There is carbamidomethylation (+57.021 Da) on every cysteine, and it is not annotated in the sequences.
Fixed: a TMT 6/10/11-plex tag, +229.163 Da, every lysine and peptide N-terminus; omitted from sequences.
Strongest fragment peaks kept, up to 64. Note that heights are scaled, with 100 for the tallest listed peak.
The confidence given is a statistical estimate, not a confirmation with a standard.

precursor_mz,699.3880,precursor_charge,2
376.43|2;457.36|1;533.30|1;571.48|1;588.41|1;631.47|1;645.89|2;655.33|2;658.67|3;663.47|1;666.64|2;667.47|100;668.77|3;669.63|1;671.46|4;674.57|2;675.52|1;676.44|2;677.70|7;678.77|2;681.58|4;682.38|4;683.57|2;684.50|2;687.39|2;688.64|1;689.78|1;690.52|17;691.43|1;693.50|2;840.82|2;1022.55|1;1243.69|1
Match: SSETM[+15.9949]QLK 0.55
Fragment ions:
  690.52 p-H2O 2+

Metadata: The sample material stems from Homo sapiens. The protein sample was treated with trypsin for digestion. MS/MS on Orbitrap Fusion Lumos, fragmentation by CID. Fragments were measured at unit resolution, so match them within 0.5 m/z.